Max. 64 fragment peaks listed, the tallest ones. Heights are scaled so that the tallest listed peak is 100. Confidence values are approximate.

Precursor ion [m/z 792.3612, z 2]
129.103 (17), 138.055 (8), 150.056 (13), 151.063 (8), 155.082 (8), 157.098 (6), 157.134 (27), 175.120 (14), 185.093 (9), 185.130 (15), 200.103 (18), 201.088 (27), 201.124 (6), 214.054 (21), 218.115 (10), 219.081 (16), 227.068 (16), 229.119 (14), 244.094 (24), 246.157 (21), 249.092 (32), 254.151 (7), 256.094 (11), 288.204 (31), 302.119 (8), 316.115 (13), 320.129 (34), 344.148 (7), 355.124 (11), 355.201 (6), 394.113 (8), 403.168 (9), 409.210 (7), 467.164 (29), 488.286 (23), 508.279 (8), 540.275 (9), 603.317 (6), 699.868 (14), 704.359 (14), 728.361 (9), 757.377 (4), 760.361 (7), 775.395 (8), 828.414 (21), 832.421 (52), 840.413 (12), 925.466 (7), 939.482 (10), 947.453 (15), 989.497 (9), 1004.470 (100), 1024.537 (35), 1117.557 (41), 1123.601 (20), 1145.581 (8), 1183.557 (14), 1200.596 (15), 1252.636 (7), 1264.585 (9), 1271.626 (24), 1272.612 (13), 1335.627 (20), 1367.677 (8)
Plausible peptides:
#1 TM(ox)AM(ox)IGDGATDLEAR (confidence 0.99)
Chemical formula: C62H106N18O26S2
Explained intensity: 55%
Explained peaks:
129.103 17 ?
138.055 8 ?
150.056 13 ?
151.063 8 ?
155.082 8 ?
157.098 6 ?
157.134 27 ?
175.120 14 y1
185.093 9 b2-64
185.130 15 ?
200.103 18 ?
201.088 27 int. EA
201.124 6 int. DL-28
214.054 21 ?
218.115 10 ?
219.081 16 int. M(ox)A
227.068 16 ?
229.119 14 int. DL
244.094 24 int. DGA
246.157 21 y2
249.092 32 b2
254.151 7 ?
256.094 11 ?
288.204 31 ?
302.119 8 b3-18
316.115 13 ?
320.129 34 b3
344.148 7 ?
355.124 11 ?
355.201 6 ?
394.113 8 ?
403.168 9 b4-64
409.210 7 ?
467.164 29 b4
488.286 23 y4
508.279 8 ?
540.275 9 ?
603.317 6 y5
699.868 14 ?
704.359 14 y6
728.361 9 ?
757.377 4 ?
760.361 7 p-64^2
775.395 8 y7
828.414 21 ?
832.421 52 y8
840.413 12 ?
925.466 7 ?
939.482 10 ?
947.453 15 y9
989.497 9 ?
1004.470 100 y10
1024.537 35 ?
1117.557 41 y11
1123.601 20 ?
1145.581 8 ?
1183.557 14 ?
1200.596 15 y12-64
1252.636 7 ?
1264.585 9 y12
1271.626 24 y13-64
1272.612 13 ?
1335.627 20 y13
1367.677 8 ?

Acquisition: The sample material stems from Arabidopsis thaliana. Sample conditions: strain: Col-0; genotype: wild type; material: seedlings (cotyledons); treatment: none (no lincomycin); time: 6 days after sowing; extract: soluble protein fraction. Digestion was done with trypsin. The instrument in this experiment was Q Exactive.